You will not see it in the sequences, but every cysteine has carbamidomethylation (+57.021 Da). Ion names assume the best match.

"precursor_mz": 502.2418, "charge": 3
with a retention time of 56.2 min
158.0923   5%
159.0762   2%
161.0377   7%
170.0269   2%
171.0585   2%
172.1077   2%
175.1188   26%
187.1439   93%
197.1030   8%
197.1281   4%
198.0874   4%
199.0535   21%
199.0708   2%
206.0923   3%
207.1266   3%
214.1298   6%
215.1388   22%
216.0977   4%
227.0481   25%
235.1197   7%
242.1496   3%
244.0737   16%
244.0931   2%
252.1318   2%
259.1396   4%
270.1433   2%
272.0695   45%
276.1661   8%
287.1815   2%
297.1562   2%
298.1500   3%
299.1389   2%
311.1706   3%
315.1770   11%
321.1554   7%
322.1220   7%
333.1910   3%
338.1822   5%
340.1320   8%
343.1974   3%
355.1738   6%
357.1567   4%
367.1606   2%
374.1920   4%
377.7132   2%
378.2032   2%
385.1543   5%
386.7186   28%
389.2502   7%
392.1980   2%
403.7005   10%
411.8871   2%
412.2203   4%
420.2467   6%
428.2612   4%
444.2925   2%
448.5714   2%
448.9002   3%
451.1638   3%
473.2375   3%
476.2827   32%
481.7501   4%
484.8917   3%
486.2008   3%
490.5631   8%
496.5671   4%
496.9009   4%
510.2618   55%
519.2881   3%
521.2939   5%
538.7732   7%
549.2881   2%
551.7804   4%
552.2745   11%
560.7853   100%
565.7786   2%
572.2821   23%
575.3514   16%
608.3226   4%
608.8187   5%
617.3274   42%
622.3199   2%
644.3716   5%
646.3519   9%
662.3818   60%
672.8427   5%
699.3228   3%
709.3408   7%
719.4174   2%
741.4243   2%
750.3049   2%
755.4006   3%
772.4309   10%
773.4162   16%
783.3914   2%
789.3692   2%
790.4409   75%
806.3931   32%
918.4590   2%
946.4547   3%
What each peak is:
175.12	y1
338.18	y2
572.28	y4
709.34	y5
355.17	y5++
806.39	y6
403.70	y6++
481.75	y7++
510.26	y8++
560.79	y9++
374.19	y9+++
617.33	y10++
411.89	y10+++
672.84	y11++
448.90	y11+++
272.07	b2
385.15	b3
486.20	b4
699.32	b6
158.09	y1-NH3
321.16	y2-NH3
789.37	y6-NH3
473.24	y7-NH3++
551.78	y9-H2O++
552.27	y9-NH3++
608.32	y10-H2O++
608.82	y10-NH3++
244.07	a2
357.16	a3
496.57	p-NH3+++
159.08	internal TG
187.14	internal LT-CO
197.13	internal LT-H2O
214.13	internal GR
215.14	internal LT
235.12	internal PH
315.18	internal TGR
428.26	internal LTGR
496.90	p-NH3+++ isotope
Best match: CQ(-nh3)LTGRPHAYYR
Confidence: fairly high
Other contenders: none
Theoretical neutral mass: 1503.7041 Da
Cleavages seen: 10 of 11
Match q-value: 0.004
Residues the ladder does not order: A9-Y10

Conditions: The study's record names Alteromonas macleodii and Ruegeria pomeroyi DSS-3. Conditions of this sample: strain: DSS-3; material: cells; medium: glucose + acetate. The protein sample was treated with trypsin for digestion. The data come from Orbitrap Fusion.